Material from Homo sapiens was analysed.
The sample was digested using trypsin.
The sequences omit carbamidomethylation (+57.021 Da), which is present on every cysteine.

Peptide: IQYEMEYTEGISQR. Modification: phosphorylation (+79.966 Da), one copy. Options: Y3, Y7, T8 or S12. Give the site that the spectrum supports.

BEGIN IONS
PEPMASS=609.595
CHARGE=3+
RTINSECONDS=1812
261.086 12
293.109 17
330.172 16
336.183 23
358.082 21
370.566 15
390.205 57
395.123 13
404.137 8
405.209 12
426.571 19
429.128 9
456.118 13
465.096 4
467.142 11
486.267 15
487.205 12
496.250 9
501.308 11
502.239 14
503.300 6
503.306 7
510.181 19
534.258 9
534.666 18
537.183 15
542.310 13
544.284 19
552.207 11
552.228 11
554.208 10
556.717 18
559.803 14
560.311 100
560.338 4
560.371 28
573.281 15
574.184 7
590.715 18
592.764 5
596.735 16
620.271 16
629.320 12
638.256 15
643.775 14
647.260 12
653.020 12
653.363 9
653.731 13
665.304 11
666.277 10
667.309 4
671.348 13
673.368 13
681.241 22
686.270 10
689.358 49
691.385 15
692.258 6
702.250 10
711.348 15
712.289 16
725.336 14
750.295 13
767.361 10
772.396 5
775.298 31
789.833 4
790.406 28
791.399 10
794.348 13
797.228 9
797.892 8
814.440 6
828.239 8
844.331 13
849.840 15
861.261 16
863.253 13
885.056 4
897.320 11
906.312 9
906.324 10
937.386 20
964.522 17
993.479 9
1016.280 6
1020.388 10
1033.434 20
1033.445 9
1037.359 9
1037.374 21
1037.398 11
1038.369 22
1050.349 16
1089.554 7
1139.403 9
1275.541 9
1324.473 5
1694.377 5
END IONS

The site is Y7: IQYEMEY[Phospho]TEGISQR. Looking at y7+ at 790.406 and b7+ at 1037.374, the match is with Y7, not with T8. The ions y10++ at 647.260, b6+ at 794.348 and y8+ at 1033.434 fit Y7 and not Y3. Agreement with y3+ at 390.205, y5+ at 560.311 and y6+ at 689.358 is found for Y7 but not for S12.

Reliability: 99%
Assignments:
  560.311 y5+
  390.205 y3+
  689.358 y6+
  790.406 y7+
  336.183 y6-H2O++
  1038.369 b7+ 13C
  1037.374 b7+
  1033.434 y8+
  638.256 y10-H2O++
  486.267 y4-NH3+
  671.348 y6-H2O+
  794.348 b6+
  542.310 y5-H2O+
  647.260 y10++
  405.209 b3+
  665.304 b5+
  534.258 b4+
  503.300 y4+
  1324.473 b10+
  772.396 y7-H2O+